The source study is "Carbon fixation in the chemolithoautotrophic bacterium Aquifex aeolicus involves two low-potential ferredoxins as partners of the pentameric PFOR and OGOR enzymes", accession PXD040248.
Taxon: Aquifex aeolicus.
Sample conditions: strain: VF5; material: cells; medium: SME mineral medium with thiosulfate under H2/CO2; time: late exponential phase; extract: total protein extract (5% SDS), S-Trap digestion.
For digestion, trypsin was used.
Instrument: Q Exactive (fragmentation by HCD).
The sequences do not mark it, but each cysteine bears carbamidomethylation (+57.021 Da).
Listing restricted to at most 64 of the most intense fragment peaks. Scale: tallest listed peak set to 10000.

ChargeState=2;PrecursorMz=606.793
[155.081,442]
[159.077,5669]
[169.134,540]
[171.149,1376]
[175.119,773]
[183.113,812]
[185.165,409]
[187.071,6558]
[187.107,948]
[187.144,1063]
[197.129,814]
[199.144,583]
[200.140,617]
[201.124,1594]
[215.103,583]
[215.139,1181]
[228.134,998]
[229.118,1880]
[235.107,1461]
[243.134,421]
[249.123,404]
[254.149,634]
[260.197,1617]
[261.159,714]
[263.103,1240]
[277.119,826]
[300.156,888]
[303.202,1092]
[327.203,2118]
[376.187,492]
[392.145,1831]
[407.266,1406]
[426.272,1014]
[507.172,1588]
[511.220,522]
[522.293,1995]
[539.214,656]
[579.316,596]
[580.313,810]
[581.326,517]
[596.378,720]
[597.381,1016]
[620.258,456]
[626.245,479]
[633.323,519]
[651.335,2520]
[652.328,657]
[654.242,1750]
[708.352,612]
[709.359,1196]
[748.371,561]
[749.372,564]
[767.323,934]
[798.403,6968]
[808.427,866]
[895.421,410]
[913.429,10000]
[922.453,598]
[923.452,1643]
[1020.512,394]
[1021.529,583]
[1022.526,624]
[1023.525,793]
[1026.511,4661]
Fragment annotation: 159.08 is a2, 187.07 is b2, 201.12 is internal LD-CO, 215.14 is internal EL-CO, 229.12 is internal LD, 235.11 is internal DF-CO, 243.13 is internal EL, 249.12 is internal FE-CO, 260.20 is y2, 261.16 is internal FI, 263.10 is internal DF, 277.12 is internal FE, 300.16 is b3, 376.19 is internal LDF, 392.15 is internal DFE, 407.27 is y3, 507.17 is internal DFED, 522.29 is y4, 539.21 is internal FEDF, 633.32 is y5-H2O, 651.34 is y5, 798.40 is y6, 895.42 is y7-H2O, 913.43 is y7, 1026.51 is y8
Ranking:
- GELDFEDFIK (0.99)
Modified residues: none
Explained intensity: 64%
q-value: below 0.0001
Source protein: Probable glycine dehydrogenase (decarboxylating) subunit 2 (gcvPB, O67740)
Order not fixed by the main ion series: G1-E2, I9-K10